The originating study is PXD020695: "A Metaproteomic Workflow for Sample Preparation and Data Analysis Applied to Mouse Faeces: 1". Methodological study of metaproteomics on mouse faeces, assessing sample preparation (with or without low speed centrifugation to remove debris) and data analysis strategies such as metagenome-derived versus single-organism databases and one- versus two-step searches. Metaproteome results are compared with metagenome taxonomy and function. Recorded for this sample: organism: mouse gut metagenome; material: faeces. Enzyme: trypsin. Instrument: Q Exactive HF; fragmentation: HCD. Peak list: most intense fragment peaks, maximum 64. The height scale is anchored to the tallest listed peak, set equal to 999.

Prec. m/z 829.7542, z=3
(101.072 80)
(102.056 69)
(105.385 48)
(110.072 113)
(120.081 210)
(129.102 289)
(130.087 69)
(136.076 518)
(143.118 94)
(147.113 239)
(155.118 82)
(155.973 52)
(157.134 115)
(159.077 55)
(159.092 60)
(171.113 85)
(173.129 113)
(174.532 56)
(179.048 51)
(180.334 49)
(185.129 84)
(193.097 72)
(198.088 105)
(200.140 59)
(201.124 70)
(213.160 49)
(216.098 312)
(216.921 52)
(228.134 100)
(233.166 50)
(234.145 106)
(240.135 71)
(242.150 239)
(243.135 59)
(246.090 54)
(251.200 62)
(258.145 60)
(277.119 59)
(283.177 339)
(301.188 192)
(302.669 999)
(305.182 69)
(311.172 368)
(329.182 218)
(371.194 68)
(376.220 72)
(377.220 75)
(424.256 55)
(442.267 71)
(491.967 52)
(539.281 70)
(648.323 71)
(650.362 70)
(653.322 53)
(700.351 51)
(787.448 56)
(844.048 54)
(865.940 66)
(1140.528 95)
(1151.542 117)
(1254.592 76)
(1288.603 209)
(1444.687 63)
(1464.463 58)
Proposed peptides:
1. AGSIINMASVVGVHGNAGQANYAASK	90%
Modified residues: none
Elemental formula: C105H171N33O35S
Calculated mass: 2486.2336 Da
Error: +2.9 ppm
Cleavages seen: 12 of 25
Precursor neutral mass: 2486.241 Da
Fragment matches:
101.072  a2
110.072  immonium H
129.102  y1-H2O
130.087  y1-NH3
136.076  immonium Y
147.113  y1
198.088  b3-H2O
216.098  b3
234.145  y2
240.135  GSI-H2O internal
258.145  GSI internal
301.188  a4
305.182  y3
311.172  b4-H2O
329.182  b4
376.220  y4
424.256  b5-H2O
442.267  b5
539.281  y5
653.322  y6
1151.542  y12
1288.603  y13
1444.687  y15